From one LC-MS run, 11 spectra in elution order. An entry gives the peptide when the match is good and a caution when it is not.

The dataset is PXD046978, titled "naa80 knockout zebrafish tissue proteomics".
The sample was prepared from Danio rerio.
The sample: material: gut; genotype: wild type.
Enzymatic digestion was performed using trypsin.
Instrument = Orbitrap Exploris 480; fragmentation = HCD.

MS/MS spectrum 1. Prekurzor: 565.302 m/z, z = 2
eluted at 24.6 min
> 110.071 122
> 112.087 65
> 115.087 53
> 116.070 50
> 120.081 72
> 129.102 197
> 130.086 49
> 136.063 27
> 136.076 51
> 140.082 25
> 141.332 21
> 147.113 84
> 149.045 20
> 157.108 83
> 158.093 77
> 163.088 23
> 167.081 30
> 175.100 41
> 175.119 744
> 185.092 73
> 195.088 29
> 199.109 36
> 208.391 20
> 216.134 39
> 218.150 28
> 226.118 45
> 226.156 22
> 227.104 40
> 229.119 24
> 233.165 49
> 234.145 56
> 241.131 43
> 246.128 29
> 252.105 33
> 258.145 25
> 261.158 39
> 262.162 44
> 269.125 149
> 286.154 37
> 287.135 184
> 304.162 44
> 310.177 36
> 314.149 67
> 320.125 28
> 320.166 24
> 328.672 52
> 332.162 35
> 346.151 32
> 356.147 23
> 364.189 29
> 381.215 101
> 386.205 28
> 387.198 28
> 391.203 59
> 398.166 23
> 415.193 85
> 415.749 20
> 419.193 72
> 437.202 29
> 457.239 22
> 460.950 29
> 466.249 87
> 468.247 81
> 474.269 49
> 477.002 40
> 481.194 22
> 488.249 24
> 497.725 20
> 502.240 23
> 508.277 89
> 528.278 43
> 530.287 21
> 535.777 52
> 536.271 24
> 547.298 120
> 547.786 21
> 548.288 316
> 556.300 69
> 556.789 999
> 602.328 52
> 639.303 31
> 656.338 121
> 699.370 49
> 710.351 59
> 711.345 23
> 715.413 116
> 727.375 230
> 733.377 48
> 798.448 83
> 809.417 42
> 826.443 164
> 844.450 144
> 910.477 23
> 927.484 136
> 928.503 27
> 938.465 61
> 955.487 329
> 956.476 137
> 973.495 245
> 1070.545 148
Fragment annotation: y1 +R at 175.119; y2 +E at 304.162; y4 +AV at 474.269; y5 +Q at 602.328; y6 +I at 715.413; y7 +E at 844.450; y8 +E at 973.495; b2 +RE at 286.154; b3 +E at 415.193; b4 +I at 528.278; b5 +Q at 656.338; b5 2+ at 328.672; b6 +A at 727.375; b6 2+ at 364.189; b7 +V at 826.443; b8 +E at 955.487; y1-H2O at 157.108; y1-NH3 at 158.093; y2-NH3 at 287.135; y3-NH3 at 386.205; y4-NH3 at 457.239; y8-NH3 at 956.476; b2-NH3 at 269.125; b3-NH3 at 398.166; b6-NH3 at 710.351; b7-NH3 at 809.417; b8-NH3 at 938.465; a3 at 387.198; a7 at 798.448; a8 at 927.484; prec-H2O 2+ at 556.300; prec-NH3 2+ at 556.789; int VE at 229.119; imm. R-NH3 at 112.087
Top hit: REEIQAVER
Confidence in the match: confident, 99%
Modified residues: none; Formula: C46H80N16O17; Explained intensity: 59%

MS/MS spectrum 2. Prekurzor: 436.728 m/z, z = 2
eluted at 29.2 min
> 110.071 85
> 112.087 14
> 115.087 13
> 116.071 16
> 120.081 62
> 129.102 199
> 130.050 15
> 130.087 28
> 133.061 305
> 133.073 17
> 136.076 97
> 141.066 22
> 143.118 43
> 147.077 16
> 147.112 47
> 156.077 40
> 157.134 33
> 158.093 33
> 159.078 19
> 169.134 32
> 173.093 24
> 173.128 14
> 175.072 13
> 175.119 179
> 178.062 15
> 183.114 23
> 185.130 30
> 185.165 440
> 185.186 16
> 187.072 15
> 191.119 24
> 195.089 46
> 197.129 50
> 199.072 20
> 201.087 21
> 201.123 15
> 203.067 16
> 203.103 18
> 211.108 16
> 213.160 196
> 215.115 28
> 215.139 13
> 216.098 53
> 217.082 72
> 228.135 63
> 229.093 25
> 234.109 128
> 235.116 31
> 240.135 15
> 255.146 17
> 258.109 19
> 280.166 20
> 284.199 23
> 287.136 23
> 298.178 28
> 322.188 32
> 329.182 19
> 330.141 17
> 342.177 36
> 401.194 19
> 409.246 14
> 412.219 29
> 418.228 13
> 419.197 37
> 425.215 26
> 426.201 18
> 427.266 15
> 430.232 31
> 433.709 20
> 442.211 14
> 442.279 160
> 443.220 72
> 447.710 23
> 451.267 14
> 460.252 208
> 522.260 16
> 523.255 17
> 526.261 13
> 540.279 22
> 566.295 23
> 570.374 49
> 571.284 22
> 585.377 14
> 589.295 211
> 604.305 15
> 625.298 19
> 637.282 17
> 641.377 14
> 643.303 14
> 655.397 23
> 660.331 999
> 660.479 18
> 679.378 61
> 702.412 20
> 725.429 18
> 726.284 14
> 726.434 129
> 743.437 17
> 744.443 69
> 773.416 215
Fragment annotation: y1 +N at 133.061; y2 +T at 234.109; y4 +PV at 430.232; b2 +LN at 228.135; b3 +N at 342.177; b4 +T at 443.220; b5 +P at 540.279; y2-H2O at 216.098; y2-NH3 at 217.082; y4-H2O at 412.219; b2-NH3 at 211.108; b4-H2O at 425.215; b4-NH3 at 426.201; b5-H2O at 522.260; b5-NH3 at 523.255
Top hit: LNNTPVTN
Confidence in the match: confident, 99%
Modified residues: none; Formula: C36H61N11O14; Explained intensity: 16%

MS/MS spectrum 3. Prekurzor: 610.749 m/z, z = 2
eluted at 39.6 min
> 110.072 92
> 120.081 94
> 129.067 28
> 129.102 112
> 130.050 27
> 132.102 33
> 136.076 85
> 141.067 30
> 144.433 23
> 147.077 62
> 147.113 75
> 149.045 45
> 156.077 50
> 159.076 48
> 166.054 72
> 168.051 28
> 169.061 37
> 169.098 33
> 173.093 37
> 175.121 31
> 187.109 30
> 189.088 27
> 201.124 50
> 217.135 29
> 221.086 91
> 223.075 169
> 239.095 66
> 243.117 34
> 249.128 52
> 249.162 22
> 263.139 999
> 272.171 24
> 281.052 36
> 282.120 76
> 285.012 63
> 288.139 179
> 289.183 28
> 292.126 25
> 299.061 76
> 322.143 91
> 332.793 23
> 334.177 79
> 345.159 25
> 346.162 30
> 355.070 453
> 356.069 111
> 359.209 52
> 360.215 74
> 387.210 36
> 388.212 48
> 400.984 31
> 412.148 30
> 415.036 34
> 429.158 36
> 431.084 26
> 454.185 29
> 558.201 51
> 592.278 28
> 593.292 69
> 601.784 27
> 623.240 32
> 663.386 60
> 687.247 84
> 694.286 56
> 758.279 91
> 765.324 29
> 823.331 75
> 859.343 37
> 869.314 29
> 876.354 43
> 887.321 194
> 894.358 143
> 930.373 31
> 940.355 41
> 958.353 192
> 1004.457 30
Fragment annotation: y2 +PF at 263.139; y3 +A at 334.177; b3 +SGH at 282.120; b4 +M[Oxidation] at 429.158; b5 +E at 558.201; b6 +E at 687.247; b7 +A at 758.279; b8 +E at 887.321; b9 +A at 958.353; b6-CH4SO at 623.240; b8-H2O at 869.314; b9-CH4SO at 894.358; b9-H2O at 940.355; imm. H at 110.072; imm. F at 120.081
Top hit: SGHM[Oxidation]EEAEAPF
Confidence in the match: confident, 99%
Modified residues: oxidation on M4; Formula: C51H73N13O20S; Explained intensity: 39%

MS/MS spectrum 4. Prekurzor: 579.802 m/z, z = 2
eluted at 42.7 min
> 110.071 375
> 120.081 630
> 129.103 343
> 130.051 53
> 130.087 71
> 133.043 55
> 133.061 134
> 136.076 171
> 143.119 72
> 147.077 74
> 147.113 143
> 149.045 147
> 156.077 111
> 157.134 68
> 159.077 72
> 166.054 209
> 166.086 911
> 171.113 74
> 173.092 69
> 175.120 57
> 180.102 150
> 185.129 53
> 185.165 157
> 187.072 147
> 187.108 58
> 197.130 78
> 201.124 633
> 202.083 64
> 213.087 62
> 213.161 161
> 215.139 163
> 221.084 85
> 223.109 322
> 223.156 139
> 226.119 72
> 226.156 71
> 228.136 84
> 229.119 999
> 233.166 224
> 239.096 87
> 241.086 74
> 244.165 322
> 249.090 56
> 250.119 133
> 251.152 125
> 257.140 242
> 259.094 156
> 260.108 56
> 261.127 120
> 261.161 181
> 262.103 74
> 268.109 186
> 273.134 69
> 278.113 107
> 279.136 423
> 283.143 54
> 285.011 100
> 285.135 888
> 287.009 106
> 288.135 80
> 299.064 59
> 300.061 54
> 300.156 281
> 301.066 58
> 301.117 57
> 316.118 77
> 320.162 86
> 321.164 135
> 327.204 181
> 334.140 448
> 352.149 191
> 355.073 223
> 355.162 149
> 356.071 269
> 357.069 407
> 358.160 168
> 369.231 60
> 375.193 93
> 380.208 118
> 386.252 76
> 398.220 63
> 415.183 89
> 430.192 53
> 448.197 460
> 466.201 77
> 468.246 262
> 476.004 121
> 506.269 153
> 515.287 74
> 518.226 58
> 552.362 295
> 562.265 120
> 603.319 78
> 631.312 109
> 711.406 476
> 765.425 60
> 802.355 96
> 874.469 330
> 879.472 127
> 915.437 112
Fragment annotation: y1 +K at 147.113; y2 +P at 244.165; y6 at 711.406; y7 +Y at 874.469; y8 2+ +H at 506.269; b2 +FH at 285.135; b3 +Y at 448.197; b6 +PQE at 802.355; b7 +L at 915.437; y1-H2O at 129.103; y1-NH3 at 130.087; y2-H2O at 226.156; b3-H2O at 430.192; a2 at 257.140; int PQE at 355.162; int PQEL at 468.246; int YPQE at 518.226; imm. H at 110.071; imm. F at 120.081; imm. Y at 136.076
Top hit: FHYPQELPK
Confidence in the match: confident, 99%
Modified residues: none; Formula: C56H79N13O14; Explained intensity: 31%

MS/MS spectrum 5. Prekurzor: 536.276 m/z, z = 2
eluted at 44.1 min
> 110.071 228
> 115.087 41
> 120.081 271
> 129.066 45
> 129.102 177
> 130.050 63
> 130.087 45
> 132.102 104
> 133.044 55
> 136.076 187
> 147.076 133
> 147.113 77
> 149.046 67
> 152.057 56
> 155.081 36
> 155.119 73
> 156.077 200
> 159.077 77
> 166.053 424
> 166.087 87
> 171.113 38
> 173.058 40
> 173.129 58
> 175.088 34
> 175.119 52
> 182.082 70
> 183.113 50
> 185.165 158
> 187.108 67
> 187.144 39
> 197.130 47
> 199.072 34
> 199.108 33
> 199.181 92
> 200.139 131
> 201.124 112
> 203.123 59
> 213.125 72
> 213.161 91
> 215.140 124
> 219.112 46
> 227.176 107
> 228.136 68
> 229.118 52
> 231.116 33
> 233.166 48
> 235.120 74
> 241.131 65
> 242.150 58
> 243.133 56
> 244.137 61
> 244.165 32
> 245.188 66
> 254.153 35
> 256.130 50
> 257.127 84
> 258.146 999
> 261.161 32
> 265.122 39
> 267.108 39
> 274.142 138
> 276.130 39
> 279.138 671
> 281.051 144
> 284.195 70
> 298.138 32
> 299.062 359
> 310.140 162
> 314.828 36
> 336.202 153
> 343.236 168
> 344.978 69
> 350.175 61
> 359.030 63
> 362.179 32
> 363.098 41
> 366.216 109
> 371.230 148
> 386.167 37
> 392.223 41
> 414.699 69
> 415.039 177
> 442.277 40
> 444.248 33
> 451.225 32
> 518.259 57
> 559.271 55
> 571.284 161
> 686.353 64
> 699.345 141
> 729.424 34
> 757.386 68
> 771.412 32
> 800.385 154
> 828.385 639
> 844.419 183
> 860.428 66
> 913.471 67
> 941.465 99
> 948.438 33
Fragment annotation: y1 +R at 175.119; y4 +IPG at 442.277; y6 +ED at 686.353; y7 +A at 757.386; y8 +S at 844.419; b2 +NL at 228.136; b3-NH3 at 298.138; a2 at 200.139
Top hit: NLSAEDIPGR
Confidence in the match: possible, 55%

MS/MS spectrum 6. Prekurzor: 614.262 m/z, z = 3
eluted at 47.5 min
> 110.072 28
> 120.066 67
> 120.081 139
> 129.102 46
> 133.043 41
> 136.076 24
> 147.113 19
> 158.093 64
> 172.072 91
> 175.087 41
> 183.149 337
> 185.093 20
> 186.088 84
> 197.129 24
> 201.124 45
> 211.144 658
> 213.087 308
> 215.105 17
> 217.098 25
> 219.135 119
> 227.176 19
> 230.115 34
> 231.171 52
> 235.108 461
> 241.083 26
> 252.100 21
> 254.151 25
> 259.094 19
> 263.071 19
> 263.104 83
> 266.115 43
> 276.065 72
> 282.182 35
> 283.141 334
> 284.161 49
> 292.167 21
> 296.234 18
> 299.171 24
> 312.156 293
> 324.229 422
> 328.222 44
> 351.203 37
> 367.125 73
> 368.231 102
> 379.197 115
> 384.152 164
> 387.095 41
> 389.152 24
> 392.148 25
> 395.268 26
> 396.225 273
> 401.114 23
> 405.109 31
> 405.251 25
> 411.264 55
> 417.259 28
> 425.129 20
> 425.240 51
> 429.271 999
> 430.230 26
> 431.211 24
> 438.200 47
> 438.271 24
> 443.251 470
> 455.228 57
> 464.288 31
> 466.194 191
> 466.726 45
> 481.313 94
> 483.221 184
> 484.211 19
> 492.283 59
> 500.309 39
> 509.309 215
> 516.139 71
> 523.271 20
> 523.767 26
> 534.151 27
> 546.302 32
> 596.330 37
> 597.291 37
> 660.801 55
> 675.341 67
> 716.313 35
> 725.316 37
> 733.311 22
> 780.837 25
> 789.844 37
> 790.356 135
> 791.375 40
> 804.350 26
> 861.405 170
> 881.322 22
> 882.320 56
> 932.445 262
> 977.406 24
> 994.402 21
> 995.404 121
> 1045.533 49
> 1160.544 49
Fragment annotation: y1 +K at 147.113; y3 +NR at 417.259; y4 +E at 546.302; y5 +E at 675.341; y6 +D at 790.356; y7 +A at 861.405; y7 2+ at 431.211; y8 +A at 932.445; y8 2+ at 466.726; y9 +I at 1045.533; y9 2+ at 523.271; y10 +D at 1160.544; y11 2+ +C[Carbamidomethyl] at 660.801; y12 2+ +E at 725.316; y13 2+ +E at 789.844; b2 +DF at 263.104; b3 +E at 392.148; y1-H2O at 129.102; y12-H2O 2+ at 716.313; y13-H2O 2+ at 780.837; a2 at 235.108; imm. F at 120.081; imm. C(cam) at 133.043
Top hit: DFEEC[Carbamidomethyl]DIAADEENRK
Confidence in the match: confident, 99%
Modified residues: carbamidomethylation on C5; Formula: C74H113N21O32S; Explained intensity: 20%

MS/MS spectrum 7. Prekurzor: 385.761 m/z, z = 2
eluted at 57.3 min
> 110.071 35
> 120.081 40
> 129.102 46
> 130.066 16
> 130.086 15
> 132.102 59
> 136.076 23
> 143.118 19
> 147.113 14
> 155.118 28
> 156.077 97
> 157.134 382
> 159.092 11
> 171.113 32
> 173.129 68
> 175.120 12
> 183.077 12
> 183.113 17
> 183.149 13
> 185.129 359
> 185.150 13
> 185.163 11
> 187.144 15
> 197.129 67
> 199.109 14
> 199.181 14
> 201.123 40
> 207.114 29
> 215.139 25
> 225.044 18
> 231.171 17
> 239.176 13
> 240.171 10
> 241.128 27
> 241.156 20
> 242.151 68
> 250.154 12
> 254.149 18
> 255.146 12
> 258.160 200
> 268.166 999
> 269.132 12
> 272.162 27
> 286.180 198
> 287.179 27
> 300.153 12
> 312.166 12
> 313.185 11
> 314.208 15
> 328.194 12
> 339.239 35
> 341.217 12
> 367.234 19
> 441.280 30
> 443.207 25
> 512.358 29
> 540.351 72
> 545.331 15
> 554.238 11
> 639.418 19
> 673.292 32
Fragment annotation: y1 +I at 132.102; y2 +V at 231.171; b3 +KAQ at 328.194; b4 +L at 441.280; b5 +V at 540.351; b6 +V at 639.418; b2-NH3 at 183.113; a5 at 512.358
Top hit: KAQLVVI
Confidence in the match: unlikely, 30%

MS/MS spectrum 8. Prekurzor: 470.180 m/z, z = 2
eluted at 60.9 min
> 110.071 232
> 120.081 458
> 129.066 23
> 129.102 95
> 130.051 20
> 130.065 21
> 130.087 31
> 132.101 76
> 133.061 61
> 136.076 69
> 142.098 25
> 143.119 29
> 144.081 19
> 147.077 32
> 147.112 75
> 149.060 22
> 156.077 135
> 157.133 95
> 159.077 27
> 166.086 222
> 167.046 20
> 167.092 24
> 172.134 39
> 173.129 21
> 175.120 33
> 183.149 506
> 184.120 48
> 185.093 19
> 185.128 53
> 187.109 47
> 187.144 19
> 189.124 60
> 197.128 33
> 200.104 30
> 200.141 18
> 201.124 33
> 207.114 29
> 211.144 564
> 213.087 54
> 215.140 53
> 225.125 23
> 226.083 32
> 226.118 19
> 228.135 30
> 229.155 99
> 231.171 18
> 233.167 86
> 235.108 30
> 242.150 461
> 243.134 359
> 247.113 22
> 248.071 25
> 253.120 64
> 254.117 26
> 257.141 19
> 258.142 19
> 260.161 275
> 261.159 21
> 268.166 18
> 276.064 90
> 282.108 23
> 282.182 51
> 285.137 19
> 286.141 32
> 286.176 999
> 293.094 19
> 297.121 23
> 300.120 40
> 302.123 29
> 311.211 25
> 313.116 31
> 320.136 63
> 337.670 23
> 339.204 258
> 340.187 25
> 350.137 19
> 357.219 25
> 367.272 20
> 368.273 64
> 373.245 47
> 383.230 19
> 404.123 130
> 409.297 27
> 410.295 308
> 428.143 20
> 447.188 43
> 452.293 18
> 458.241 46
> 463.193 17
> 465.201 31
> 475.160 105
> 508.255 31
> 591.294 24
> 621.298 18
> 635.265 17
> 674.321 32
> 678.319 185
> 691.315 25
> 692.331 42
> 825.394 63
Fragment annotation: y1 +F at 166.086; y2 +S at 253.120; y4 +PD at 465.201; b2 +DC[Carbamidomethyl] at 276.064; b3 +Q at 404.123; b4 +A at 475.160; y2-H2O at 235.108; y3-H2O at 350.137; y4-H2O at 447.188; a2 at 248.071; imm. F at 120.081
Top hit: DC[Carbamidomethyl]QAPDSF
Confidence in the match: possible, 60%

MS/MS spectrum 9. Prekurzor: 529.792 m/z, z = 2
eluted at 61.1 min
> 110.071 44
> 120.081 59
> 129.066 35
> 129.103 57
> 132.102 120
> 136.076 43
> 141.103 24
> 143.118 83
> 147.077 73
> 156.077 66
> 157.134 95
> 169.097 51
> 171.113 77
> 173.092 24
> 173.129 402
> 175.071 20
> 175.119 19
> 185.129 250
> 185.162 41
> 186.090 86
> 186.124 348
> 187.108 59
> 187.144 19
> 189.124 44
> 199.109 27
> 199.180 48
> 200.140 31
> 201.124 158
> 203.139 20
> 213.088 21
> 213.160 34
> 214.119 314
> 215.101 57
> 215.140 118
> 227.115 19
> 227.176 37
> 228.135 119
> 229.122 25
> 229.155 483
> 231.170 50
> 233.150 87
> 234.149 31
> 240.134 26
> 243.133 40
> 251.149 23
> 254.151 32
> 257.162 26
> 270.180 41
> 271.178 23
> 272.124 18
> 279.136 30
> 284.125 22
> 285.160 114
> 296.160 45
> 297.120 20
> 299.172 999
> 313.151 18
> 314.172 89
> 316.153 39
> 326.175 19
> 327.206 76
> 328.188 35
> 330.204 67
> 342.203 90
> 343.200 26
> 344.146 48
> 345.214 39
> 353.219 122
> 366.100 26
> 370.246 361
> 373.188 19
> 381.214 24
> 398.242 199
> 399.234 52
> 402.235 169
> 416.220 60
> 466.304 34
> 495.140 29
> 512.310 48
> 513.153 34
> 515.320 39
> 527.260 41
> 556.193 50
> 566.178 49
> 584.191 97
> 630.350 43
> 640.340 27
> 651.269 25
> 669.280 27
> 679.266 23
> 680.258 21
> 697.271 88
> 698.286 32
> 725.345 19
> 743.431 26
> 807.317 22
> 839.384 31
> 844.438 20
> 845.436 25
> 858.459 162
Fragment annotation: y2 +SK at 234.149; y4 +PA at 402.235; y5 +L at 515.320; y6 +D at 630.350; y7 +L at 743.431; y8 +D at 858.459; b2 +TV at 201.124; b3 +D at 316.153; y1-H2O at 129.103; a2 at 173.129
Top hit: TVDLDLPASK
Confidence in the match: likely, 80%

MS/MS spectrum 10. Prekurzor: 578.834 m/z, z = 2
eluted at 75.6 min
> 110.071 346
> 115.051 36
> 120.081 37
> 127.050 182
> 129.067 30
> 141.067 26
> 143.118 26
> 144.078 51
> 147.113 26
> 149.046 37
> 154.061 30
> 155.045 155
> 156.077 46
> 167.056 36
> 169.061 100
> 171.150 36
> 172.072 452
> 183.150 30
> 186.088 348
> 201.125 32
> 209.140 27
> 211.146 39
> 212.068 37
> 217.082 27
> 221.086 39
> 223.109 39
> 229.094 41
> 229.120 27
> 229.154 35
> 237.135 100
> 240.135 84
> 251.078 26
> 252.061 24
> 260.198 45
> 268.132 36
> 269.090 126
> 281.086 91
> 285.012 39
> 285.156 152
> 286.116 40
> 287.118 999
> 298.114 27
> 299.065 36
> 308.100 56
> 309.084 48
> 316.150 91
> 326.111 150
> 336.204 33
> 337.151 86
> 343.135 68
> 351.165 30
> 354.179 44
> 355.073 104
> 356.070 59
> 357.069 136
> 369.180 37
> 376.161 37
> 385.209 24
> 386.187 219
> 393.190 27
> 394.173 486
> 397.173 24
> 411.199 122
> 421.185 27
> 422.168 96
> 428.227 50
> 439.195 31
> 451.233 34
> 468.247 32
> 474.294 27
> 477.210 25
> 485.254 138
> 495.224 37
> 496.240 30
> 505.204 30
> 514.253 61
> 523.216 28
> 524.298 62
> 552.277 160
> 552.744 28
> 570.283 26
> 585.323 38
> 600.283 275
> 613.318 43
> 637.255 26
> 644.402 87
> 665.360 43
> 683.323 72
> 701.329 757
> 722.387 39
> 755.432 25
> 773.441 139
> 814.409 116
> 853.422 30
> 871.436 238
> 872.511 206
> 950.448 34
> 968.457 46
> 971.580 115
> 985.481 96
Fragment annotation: y1 +K at 147.113; y2 +I at 260.198; y4 +DV at 474.294; y6 +GL at 644.402; y7 +E at 773.441; y8 +V at 872.511; y9 +V at 971.580; b2 +GQ at 186.088; b3 +V at 285.156; y7-H2O at 755.432; b2-NH3 at 169.061; b3-NH3 at 268.132; b5-NH3 at 496.240; b6-H2O at 552.277; b7-H2O at 665.360
Top hit: GQVVEGLDVIK
Confidence in the match: confident, 99%
Modified residues: none; Formula: C51H89N13O17; Explained intensity: 16%

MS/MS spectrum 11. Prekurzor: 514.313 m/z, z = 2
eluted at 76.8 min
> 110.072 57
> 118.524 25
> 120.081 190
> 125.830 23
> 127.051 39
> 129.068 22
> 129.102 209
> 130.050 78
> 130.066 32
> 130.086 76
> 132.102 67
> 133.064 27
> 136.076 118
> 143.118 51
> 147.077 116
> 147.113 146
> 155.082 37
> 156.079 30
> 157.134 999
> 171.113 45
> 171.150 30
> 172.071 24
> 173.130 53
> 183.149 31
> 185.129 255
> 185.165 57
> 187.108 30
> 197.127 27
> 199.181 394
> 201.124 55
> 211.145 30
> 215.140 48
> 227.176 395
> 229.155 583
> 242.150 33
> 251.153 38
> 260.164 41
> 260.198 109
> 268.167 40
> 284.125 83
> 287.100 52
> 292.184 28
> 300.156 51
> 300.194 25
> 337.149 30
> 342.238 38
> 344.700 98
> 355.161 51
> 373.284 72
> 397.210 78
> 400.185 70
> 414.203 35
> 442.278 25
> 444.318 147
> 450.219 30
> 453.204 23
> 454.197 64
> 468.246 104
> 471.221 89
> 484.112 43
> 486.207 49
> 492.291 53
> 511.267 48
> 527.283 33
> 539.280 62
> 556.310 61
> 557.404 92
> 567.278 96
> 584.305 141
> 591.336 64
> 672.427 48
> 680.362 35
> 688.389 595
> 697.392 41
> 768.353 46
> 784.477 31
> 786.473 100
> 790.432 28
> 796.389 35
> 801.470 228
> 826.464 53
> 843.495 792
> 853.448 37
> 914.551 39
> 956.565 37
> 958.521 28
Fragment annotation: y1 +K at 147.113; y2 +I at 260.198; y3 +L at 373.284; y4 +A at 444.318; y5 +I at 557.404; y6 +D at 672.427; y7 +N at 786.473; y8 +G at 843.495; b2 +AL at 185.129; b3 +G at 242.150; b5 +ND at 471.221; b6 +I at 584.305; y1-H2O at 129.102; y1-NH3 at 130.086; y8-NH3 at 826.464; b5-NH3 at 454.197; b6-NH3 at 567.278; a2 at 157.134; a6 at 556.310; int GND at 287.100; int DIA at 300.156; int LGND at 400.185
Top hit: ALGNDIALIK
Confidence in the match: confident, 99%
Modified residues: none; Formula: C46H82N12O14; Explained intensity: 43%